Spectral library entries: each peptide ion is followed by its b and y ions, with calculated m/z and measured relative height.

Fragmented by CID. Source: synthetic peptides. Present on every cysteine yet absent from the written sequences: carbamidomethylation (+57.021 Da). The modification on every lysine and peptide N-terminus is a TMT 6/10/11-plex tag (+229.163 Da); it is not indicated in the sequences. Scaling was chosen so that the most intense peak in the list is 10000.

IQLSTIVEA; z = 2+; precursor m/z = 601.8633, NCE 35
* 219.098, 1892 <y2>
* 318.166, 2703 <y3>
* 343.254, 270 <b1>
* 431.250, 541 <y4>
* 471.313, 541 <b2>
* 532.298, 541 <y5>
* 584.397, 2703 <b3>
* 671.429, 811 <b4>
* 772.477, 1622 <b5>
* 885.561, 8379 <b6>
* 984.629, 10000 <b7>

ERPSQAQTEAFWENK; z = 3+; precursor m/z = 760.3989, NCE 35
* 306.687, 200 <b3^2>
* 350.203, 100 <b4^2>
* 359.213, 500 <b1>
* 376.276, 1700 <y1>
* 403.224, 300 <y4^2>
* 414.232, 400 <b5^2>
* 449.751, 200 <b6^2>
* 476.758, 100 <y5^2>
* 490.319, 6299 <y2>
* 513.780, 2300 <b7^2>
* 515.314, 600 <b2>
* 564.304, 2300 <b8^2>
* 619.361, 9399 <y3>
* 628.825, 9399 <b9^2>
* 664.344, 10000 <b10^2>
* 699.399, 100 <b4>
* 737.878, 5098 <b11^2>
* 805.441, 8701 <y4>
* 827.457, 400 <b5>
* 830.918, 2900 <b12^2>
* 882.941, 400 <y13^2>
* 895.439, 4900 <b13^2>
* 898.494, 700 <b6>
* 952.509, 7300 <y5>
* 960.992, 500 <y14^2>
* 1023.546, 2900 <y6>
* 1026.553, 1200 <b7>
* 1127.601, 300 <b8>
* 1152.589, 700 <y7>
* 1253.636, 600 <y8>
* 1256.643, 1000 <b9>
* 1327.680, 1300 <b10>
* 1474.749, 1400 <b11>
* 1660.828, 100 <b12>

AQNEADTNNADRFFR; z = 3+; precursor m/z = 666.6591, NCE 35
* 301.207, 588 <b1>
* 313.182, 9116 <y4^2>
* 322.187, 588 <y2>
* 429.266, 883 <b2>
* 463.236, 294 <y7^2>
* 469.256, 1177 <y3>
* 543.309, 1177 <b3>
* 625.357, 883 <y4>
* 628.294, 588 <y10^2>
* 672.351, 2354 <b4>
* 743.389, 1177 <b5>
* 765.361, 588 <b12^2>
* 785.356, 588 <y13^2>
* 838.895, 588 <b13^2>
* 849.385, 588 <y14^2>
* 858.415, 10000 <b6>
* 912.429, 4707 <b14^2>
* 959.463, 294 <b7>
* 1373.613, 2059 <b11>

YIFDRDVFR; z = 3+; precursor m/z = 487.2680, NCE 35
* 175.119, 1500 <y1>
* 322.187, 900 <y2>
* 346.696, 10000 <y5^2>
* 393.234, 1300 <b1>
* 404.209, 400 <y6^2>
* 421.256, 3401 <y3>
* 462.761, 1400 <b5^2>
* 477.743, 400 <y7^2>
* 506.318, 2700 <b2>
* 520.274, 7202 <b6^2>
* 534.285, 500 <y8^2>
* 536.283, 2200 <y4>
* 569.808, 1899 <b7^2>
* 643.343, 5298 <b8^2>
* 653.386, 3201 <b3>
* 692.384, 200 <y5>
* 768.413, 4399 <b4>

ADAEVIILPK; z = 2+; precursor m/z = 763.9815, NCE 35
* 301.207, 300 <b1>
* 376.276, 1400 <y1>
* 416.234, 2100 <b2>
* 473.328, 10000 <y2>
* 487.271, 500 <b3>
* 586.413, 2800 <y3>
* 616.314, 2600 <b4>
* 699.497, 2300 <y4>
* 715.382, 3601 <b5>
* 812.581, 1801 <y5>
* 828.466, 4099 <b6>
* 911.649, 1100 <y6>
* 941.551, 5000 <b7>
* 1040.692, 400 <y7>
* 1054.635, 4600 <b8>
* 1111.729, 1100 <y8>
* 1226.756, 300 <y9>